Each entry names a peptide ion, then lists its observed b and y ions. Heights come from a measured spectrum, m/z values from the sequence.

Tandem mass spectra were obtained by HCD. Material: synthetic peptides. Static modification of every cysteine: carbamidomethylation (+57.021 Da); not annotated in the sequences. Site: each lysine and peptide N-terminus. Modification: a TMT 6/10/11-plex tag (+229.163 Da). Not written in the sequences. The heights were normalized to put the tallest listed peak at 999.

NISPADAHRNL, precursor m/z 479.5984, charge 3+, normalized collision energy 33
132.102,10 y1
270.156,220 y4++
305.675,300 y5++
344.213,390 b1
363.188,80 y6++
398.707,30 y7++
402.246,170 y3
447.233,280 y8++
457.297,839 b2
490.749,40 y9++
518.275,20 b8++
539.305,350 y4
544.329,999 b3
596.325,40 b9++
610.342,350 y5
653.347,40 b10++
712.419,70 b5
725.369,500 y6
796.406,250 y7
827.446,240 b6
893.459,310 y8
898.483,50 b7
980.491,20 y9

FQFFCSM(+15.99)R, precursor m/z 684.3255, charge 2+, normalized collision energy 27
175.119,899 y1
322.154,60 y2
377.239,999 b1
409.186,90 y3
505.297,589 b2
569.217,90 y4
716.285,170 y5
799.434,430 b4
863.354,170 y6
959.465,350 b5
991.412,230 y7
1046.497,260 b6
1193.532,160 b7

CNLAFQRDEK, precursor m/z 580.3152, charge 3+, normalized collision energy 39
376.276,509 y1
388.727,80 y4++
390.201,300 b1
452.756,80 y5++
504.244,799 b2
505.318,649 y2
526.290,70 y6++
560.300,180 b7++
561.809,170 y7++
617.328,719 b3
617.814,410 b8++
620.345,629 y3
675.372,250 y9++
682.335,170 b9++
688.365,999 b4
835.433,260 b5
963.492,70 b6
1051.573,20 y6
1122.610,20 y7

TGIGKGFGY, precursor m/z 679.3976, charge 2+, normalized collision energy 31
182.081,30 y1
239.103,40 y2
331.218,699 b1
388.239,410 b2
429.240,10 y6++
458.305,589 b5++
485.782,10 y7++
486.816,430 b6++
501.323,599 b3
514.292,20 y8++
558.345,170 b4
560.350,999 b7++
588.861,799 b8++
800.450,130 y5
857.472,529 y6
915.603,10 b5
970.556,120 y7
1027.577,549 y8

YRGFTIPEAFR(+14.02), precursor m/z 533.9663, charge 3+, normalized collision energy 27
189.135,430 y1
275.171,100 b2++
303.682,20 b3++
317.171,719 y5++
377.216,40 b4++
407.240,759 y3
427.740,180 b5++
484.282,829 b6++
532.808,40 b7++
536.283,100 y4
597.329,450 b8++
604.333,60 y10++
632.848,350 b9++
633.336,999 y5
706.382,240 b10++
746.420,60 y6
967.556,80 b6